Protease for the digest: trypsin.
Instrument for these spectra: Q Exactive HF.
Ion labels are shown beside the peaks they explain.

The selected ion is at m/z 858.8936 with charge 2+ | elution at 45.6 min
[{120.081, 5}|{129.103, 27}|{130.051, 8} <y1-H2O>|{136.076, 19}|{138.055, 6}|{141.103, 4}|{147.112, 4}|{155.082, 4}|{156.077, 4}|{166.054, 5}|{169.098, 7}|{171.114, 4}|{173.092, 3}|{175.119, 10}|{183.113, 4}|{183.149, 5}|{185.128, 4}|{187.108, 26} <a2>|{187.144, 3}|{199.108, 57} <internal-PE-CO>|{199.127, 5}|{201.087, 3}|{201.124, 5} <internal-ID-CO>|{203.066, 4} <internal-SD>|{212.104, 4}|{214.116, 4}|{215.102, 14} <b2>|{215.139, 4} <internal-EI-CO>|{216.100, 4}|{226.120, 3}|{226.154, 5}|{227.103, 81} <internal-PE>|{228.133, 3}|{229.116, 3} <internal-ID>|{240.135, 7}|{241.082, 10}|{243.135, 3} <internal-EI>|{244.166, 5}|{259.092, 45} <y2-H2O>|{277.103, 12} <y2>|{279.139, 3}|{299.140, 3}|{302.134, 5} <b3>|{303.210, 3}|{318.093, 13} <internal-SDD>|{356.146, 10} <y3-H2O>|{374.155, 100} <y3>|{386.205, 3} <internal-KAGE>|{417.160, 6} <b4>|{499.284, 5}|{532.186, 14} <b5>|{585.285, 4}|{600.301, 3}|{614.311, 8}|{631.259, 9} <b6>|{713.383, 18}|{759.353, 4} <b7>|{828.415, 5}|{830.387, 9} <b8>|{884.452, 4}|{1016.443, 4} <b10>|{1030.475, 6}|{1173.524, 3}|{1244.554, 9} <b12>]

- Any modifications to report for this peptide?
  Negative.

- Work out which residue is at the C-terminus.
  Glutamate, E.

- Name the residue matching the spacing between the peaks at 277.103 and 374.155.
  The spacing comes out at 97.052. That corresponds to proline (P), residue mass 97.053.

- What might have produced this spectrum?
  DVSDDVKAGEIDVPEE 0.99

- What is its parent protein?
  60S ribosomal protein L12 (ALT_8751, A0AAN4PRI8, Aspergillus lentulus), residues 150 to 165; number of other genes with the same peptide: 1.

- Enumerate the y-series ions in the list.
  y2 and y3.

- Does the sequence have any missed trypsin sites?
  Missed cleavages: 1; C-terminal to K7.